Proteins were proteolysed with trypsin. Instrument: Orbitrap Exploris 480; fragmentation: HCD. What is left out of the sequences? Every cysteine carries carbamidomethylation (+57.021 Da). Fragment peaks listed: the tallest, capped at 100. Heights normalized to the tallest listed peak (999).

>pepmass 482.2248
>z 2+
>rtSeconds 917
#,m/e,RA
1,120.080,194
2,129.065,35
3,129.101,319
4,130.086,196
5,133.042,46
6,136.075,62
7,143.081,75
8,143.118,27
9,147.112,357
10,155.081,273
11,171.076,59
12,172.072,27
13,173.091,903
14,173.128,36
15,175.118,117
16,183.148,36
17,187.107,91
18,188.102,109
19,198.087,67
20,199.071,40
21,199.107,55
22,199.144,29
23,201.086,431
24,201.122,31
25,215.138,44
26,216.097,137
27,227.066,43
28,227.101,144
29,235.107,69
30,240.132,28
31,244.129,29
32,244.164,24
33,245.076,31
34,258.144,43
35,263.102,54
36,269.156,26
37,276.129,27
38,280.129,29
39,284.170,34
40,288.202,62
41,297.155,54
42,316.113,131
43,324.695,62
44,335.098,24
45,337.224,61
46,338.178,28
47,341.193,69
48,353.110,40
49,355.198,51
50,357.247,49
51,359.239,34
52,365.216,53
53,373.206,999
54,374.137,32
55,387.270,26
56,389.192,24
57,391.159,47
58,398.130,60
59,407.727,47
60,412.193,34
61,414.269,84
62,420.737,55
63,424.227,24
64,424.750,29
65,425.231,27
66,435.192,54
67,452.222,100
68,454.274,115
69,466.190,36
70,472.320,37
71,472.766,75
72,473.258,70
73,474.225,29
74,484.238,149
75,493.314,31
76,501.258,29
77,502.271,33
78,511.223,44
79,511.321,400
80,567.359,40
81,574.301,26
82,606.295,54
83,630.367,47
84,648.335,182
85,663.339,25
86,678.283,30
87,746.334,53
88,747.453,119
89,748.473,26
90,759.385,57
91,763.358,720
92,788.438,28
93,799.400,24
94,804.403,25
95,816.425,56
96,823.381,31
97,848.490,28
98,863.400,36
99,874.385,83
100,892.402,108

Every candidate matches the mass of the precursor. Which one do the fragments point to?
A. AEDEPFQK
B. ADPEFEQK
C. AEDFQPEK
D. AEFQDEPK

The answer is AEDFQPEK, option C.

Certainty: 99%
Fragment ions: 120.080 = imm(F) | 129.101 = y(1)-H2O+ | 130.086 = y(1)-NH3+ | 147.112 = y(1)+ | 173.091 = a(2)+ | 199.107 = int. PE-CO | 201.086 = b(2)+ | 227.066 = int. ED-H2O | 227.101 = int. PE | 235.107 = int. DF-CO | 245.076 = int. ED | 258.144 = y(2)-H2O+ | 263.102 = int. DF | 316.113 = b(3)+ | 355.198 = y(3)-H2O+ | 373.206 = y(3)+ | 391.159 = int. DFQ | 484.238 = y(4)-NH3+ | 501.258 = y(4)+ | 648.335 = y(5)+ | 746.334 = y(6)-NH3+ | 763.358 = y(6)+ | 874.385 = y(7)-H2O+ | 892.402 = y(7)+